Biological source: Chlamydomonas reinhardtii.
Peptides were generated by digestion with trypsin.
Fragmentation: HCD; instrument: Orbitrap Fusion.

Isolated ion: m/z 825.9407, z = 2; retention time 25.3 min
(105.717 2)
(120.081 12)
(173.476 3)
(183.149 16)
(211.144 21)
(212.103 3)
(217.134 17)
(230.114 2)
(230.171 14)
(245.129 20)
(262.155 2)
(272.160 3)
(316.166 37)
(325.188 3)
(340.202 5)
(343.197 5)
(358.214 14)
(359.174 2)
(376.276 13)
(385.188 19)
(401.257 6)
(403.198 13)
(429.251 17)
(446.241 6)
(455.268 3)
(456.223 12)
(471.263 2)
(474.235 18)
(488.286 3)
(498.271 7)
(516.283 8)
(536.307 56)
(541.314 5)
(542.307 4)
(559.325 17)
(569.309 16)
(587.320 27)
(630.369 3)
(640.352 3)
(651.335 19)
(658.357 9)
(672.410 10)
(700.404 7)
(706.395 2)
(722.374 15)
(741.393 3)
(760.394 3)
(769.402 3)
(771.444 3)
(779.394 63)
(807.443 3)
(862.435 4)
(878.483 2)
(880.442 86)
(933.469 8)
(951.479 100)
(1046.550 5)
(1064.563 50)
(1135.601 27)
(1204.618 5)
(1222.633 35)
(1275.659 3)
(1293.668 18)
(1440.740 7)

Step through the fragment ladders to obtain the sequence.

Charge 2+ and m/z 825.9407 put the neutral mass of the precursor at 1649.867 Da.

y ions: C-terminus first, starting mass water plus a proton (19.018):
y1 376.276: +357.258 = K(+229.16)
y2 536.307: +160.031 = C(+57.02)
y3 651.335: +115.028 = D
y4 722.374: +71.039 = A
y5 779.394: +57.020 = G
y6 880.442: +101.048 = T
y7 951.479: +71.037 = A
y8 1064.563: +113.084 = L/I
y9 1135.601: +71.038 = A
y10 1222.633: +87.032 = S
y11 1293.668: +71.035 = A
y12 1440.740: +147.072 = F
From the last y ion to the whole peptide (MH+): 210.13 = tentatively L/I + P, order unknown

The b ions, taken from the N-terminus, build up from a proton (1.007):
b2 211.144: +210.137 = tentatively L/I + P, order unknown
b3 358.214: +147.070 = F
b4 429.251: +71.037 = A
b5 516.283: +87.032 = S
b6 587.320: +71.037 = A
b7 700.404: +113.084 = L/I
b8 771.444: +71.040 = A

Together the steps give [gap 210.137]FASALATGADC(+57.02)K(+229.16), with each open stretch written as its mass. Each L may be isoleucine.

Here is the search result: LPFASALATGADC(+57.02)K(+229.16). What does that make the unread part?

210.137 Da is LP, whose residues add up to 210.137.
Whole peptide: calculated 1649.865 Da, measured 1649.867.

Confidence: 0.99
Marked peaks: 376.276 y1 +K(+229.16); 536.307 y2 +C(+57.02); 651.335 y3 +D; 722.374 y4 +A; 779.394 y5 +G; 880.442 y6 +T; 951.479 y7 +A; 1064.563 y8 +L; 1135.601 y9 +A; 1222.633 y10 +S; 1293.668 y11 +A; 1440.740 y12 +F; 769.402 y13++ +P; 211.144 b2 +LP; 358.214 b3 +F; 429.251 b4 +A; 516.283 b5 +S; 587.320 b6 +A; 700.404 b7 +L; 771.444 b8 +A; 862.435 y6-H2O; 933.469 y7-H2O; 1046.550 y8-H2O; 1204.618 y10-H2O; 1275.659 y11-H2O; 760.394 y13-H2O++; 340.202 b3-H2O; 498.271 b5-H2O; 569.309 b6-H2O; 183.149 a2; 401.257 a4; 488.286 a5; 559.325 a6; 672.410 a7; 212.103 ASA-H2O internal; 217.134 PF-CO internal; 230.114 ASA internal; 245.129 PF internal; 272.160 SAL internal; 316.166 PFA internal; 343.197 ASAL internal; 403.198 PFAS internal; 474.235 PFASA internal; 120.081 imm F; 230.171 tag ion